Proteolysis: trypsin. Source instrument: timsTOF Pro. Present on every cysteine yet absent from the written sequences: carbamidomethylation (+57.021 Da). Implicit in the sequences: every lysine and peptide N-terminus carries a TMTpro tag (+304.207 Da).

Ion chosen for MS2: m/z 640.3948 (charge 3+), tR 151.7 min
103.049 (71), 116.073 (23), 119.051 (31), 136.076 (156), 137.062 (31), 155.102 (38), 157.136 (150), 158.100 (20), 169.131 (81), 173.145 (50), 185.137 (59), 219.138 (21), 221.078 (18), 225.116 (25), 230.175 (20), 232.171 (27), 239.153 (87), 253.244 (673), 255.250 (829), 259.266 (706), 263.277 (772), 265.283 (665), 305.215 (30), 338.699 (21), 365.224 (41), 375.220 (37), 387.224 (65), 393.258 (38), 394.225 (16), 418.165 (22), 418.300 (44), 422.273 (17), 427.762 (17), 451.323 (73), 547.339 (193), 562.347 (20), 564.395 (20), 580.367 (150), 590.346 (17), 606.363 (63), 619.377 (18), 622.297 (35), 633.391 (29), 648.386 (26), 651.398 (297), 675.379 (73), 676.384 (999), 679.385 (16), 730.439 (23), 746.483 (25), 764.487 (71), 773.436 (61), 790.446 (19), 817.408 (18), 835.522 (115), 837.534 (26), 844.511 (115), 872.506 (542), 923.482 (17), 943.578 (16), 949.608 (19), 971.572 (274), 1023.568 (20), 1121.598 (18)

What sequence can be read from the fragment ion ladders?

The precursor m/z of 640.3948 at charge 3+ translates to a neutral mass of 1918.163 Da.

y series | from C-terminus | start H2O + H+ (19.018):
y1 451.323: +432.305 = K(+304.21)
y2 580.367: +129.044 = E
y3 651.398: +71.031 = A
y4 764.487: +113.089 = L/I
y5 835.522: +71.035 = A
Gap from the last y ion to MH+: 1083.65 = a gap, not read here

From a start of one proton (1.007), the b ions read from the N-terminal end:
b1 418.300: +417.293 = L/I with the terminal +304.21
b2 547.339: +129.039 = E
b3 676.384: +129.045 = E
b4 773.436: +97.052 = P
b5 872.506: +99.070 = V
b6 971.572: +99.066 = V

Joining the ladders at b 971.572 and y 835.522: 113.08 = L/I

Assigned peptide LEEPVVLALAEK, theoretical mass 1918.164 Da. The masses do not tell L from I, so that choice is not read from the ladders.

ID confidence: almost certain
Annotation: y_1 (451.323), y_2 (580.367), y_3 (651.398), y_4 (764.487), y_5 (835.522), b_1 (418.300), b_2 (547.339), b_3 (676.384), b_4 (773.436), b_5 (872.506), b_6 (971.572), y_2-H2O (562.347), y_3-H2O (633.391), y_4-H2O (746.483), a_3 (648.386), a_5 (844.511), a_6 (943.578), cleaved tag (305.215)